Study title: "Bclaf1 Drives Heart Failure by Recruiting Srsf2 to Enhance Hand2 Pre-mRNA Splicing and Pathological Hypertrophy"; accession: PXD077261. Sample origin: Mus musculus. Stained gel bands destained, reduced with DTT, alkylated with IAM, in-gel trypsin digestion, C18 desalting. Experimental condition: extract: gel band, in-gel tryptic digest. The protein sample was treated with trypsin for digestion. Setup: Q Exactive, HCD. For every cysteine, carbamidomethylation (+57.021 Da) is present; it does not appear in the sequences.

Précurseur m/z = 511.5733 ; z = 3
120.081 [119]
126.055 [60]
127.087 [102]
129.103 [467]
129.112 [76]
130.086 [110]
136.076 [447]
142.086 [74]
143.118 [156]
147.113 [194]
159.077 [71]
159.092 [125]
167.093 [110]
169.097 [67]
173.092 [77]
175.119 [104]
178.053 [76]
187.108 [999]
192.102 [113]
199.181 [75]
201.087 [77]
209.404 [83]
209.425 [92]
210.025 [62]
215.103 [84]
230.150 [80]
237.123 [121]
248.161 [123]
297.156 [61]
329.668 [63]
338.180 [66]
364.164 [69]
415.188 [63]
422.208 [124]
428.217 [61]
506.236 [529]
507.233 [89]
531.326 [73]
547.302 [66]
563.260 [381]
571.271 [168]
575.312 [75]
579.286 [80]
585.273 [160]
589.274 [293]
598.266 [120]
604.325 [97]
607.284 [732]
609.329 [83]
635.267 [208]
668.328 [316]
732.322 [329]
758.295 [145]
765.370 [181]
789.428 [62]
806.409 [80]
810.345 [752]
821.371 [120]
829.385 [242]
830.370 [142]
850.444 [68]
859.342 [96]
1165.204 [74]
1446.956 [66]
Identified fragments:
147.113 → y1
635.267 → y5
732.322 → y6
829.385 → y7
415.188 → y7++
506.236 → b4
607.284 → b5
129.103 → y1-H2O
130.086 → y1-NH3
571.271 → y5-CH4SO
668.328 → y6-CH4SO
589.274 → b5-H2O
563.260 → b10-NH3++
129.112 → a1
579.286 → a5
120.081 → imm. F
Peptide: RSFDTPPPPM(+15.99)DEK (prob. 0.99)
Chemical formula: C66H101N17O23S
Calculated mass: 1531.6977 Da
Precursor error: +0.2 ppm
Intensity explained: 40%
From protein: Phosphoglycerate mutase 2 (Pgam2, O70250)
Position in protein: 117-129
Organism: Mus musculus
Order not shown by the fragments: R1-D4, P9-E12